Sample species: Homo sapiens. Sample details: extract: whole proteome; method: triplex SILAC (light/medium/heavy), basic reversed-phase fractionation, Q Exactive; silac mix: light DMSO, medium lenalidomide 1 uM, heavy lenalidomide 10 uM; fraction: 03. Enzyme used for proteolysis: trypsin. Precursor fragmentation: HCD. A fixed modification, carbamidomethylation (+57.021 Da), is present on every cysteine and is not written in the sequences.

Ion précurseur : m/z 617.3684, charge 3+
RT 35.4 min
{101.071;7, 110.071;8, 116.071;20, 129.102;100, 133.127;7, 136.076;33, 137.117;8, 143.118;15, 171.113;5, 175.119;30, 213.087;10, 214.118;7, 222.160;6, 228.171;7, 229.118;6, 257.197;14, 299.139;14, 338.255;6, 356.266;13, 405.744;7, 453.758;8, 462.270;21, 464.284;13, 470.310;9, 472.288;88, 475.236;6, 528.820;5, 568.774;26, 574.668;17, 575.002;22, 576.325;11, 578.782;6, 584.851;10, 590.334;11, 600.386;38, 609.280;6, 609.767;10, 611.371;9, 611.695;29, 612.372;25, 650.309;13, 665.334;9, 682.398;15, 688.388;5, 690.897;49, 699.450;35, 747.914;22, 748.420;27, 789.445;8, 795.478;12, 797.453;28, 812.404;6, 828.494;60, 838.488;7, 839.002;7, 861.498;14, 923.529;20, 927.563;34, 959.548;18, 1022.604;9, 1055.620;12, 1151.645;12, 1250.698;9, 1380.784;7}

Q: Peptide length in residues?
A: It has 16 residues.

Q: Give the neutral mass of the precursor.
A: In daltons, 1849.083, from (m/z − 1.00728) × 3.

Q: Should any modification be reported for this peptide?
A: No modification to report.

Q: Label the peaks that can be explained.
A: b2^2 (129.102), y4 (472.288), y7 (828.494), y12^2 (690.897), y5 (600.386), y6 (699.450), y8 (927.563), y1 (175.119), parent-17^3 (611.695), y14^2 (797.453), y13^2 isotope (748.420), y13^2 (747.914), y15^3 isotope (575.002), b8^2 (462.270), b8 (923.529), y15^3 (574.668), b6 (682.398), b2 (257.197), y15^2 (861.498), b3 (356.266), y8^2 (464.284), b10 (1151.645), y9 (1055.620), b7 (795.478), b10^2 (576.325), PD internal (213.087), y10^2 (584.851), b9 (1022.604), b11 (1250.698), b4 (470.310), parent-18^3 (611.371), b8-17^2 (453.758), imm(Q) (101.071), y7-18^2 (405.744), y12 (1380.784), VN internal (214.118), b15^2 (838.488), KV internal (228.171), DL internal (229.118), b3-18 (338.255)

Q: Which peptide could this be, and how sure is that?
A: KKVNPDLQVEVKPSIR (confident, 99%)